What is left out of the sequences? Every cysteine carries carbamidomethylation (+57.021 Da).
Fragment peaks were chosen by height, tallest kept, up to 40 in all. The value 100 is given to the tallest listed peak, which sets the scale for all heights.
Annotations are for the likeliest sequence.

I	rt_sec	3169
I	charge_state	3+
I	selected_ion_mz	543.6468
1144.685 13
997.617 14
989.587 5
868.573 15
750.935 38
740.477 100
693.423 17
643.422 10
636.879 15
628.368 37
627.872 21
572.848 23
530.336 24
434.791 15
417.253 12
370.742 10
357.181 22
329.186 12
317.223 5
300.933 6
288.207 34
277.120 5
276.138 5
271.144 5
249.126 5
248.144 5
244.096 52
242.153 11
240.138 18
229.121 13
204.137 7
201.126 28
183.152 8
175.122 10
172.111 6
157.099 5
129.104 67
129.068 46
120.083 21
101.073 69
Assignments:
| m/z | ion |
|---|---|
| 175.122 | y1 +R |
| 288.207 | y2 +L |
| 417.253 | y3 +E |
| 530.336 | y4 +L |
| 643.422 | y5 +I |
| 740.477 | y6 +P |
| 370.742 | y6^2+ |
| 868.573 | y7 +K |
| 434.791 | y7^2+ |
| 997.617 | y8 +E |
| 1144.685 | y9 +F |
| 572.848 | y9^2+ |
| 636.879 | y10^2+ +Q |
| 693.423 | y11^2+ +L |
| 750.935 | y12^2+ +D |
| 129.068 | b2 +GA |
| 244.096 | b3 +D |
| 357.181 | b4 +L |
| 627.872 | y10-H2O^2+ |
| 628.368 | y10-NH3^2+ |
| 101.073 | a2 |
| 329.186 | a4 |
| 201.126 | int(DL-CO) |
| 229.121 | int(DL) |
| 242.153 | int(LQ) |
| 248.144 | int(QF-CO) |
| 249.126 | int(FE-CO) |
| 276.138 | int(QF) |
| 277.120 | int(FE) |
| 120.083 | immonium F |
What it could be:
- GADLQFEKPILELR, almost certain
PTMs: none; Formula: C74H121N19O22; Error: +15.5 ppm; Cleavages seen: 12 of 13; Protein: Acetyl-coenzyme A carboxylase carboxyl transferase subunit alpha (accA, A0A1D2LE85); Protein positions: 2-15; Protein's organism: Brochothrix thermosphacta; Stretches of unproven order: G1-A2

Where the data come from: Recorded for this sample: material: bacterial cells; medium: meat simulation medium; time: exponential growth phase. Proteins were digested with trypsin. Peptides were fragmented with HCD and the spectra were recorded on Q Exactive HF-X.